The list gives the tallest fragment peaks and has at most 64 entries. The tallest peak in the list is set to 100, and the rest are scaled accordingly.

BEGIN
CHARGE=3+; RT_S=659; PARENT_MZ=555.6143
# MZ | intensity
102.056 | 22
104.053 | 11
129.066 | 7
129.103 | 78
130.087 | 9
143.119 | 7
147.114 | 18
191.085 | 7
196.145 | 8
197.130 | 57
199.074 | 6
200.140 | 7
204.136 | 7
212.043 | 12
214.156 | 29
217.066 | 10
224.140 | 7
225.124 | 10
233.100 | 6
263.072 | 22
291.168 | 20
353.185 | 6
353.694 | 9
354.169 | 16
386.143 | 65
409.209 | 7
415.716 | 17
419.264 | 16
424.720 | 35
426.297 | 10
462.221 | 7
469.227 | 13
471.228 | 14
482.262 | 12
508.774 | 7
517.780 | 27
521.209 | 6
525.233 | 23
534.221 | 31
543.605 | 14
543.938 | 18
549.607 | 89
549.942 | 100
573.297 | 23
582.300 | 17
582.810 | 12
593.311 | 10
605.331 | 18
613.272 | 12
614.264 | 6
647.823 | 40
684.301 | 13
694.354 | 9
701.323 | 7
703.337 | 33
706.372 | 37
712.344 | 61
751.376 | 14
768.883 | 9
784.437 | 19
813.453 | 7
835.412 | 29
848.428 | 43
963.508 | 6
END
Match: QIEMEAKETADKSGK, 99%
Modifications: none
Share of listed intensity explained: 64%
Ions assigned: 102.056 = Imm-E; 104.053 = Imm-M; 129.103 = y1-H2O; 130.087 = y1-NH3; 147.114 = y1; 200.140 = internal AK; 204.136 = y2; 214.156 = a2; 224.140 = b2-H2O; 225.124 = b2-NH3; 291.168 = y3; 353.185 = b3-H2O; 353.694 = y7²⁺; 354.169 = b3-NH3; 409.209 = y8-H2O²⁺; 415.716 = b7²⁺; 419.264 = y4; 471.228 = b8-H2O²⁺; 482.262 = y9²⁺; 508.774 = y10-H2O²⁺; 517.780 = y10²⁺; 549.607 = precursor-H2O³⁺; 549.942 = precursor-NH3³⁺; 573.297 = y11-H2O²⁺; 582.300 = y11²⁺; 605.331 = y6; 613.272 = b5-H2O; 614.264 = b5-NH3; 647.823 = y12²⁺; 684.301 = b6-H2O; 703.337 = y13-H2O²⁺; 706.372 = y7; 712.344 = y13²⁺; 768.883 = y14²⁺; 835.412 = y8; 963.508 = y9

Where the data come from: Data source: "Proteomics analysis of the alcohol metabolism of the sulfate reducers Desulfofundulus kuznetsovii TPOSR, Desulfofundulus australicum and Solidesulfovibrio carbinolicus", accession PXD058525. Experimental condition: material: cells; genotype: wild type; treatment: electron donor: methanol; dose: 20 mM; medium: sulfate basal medium with cobalt and vitamin B12; time: mid-exponential phase. The digest was prepared with trypsin. The instrument was Orbitrap Exploris 480, and the fragmentation method was HCD.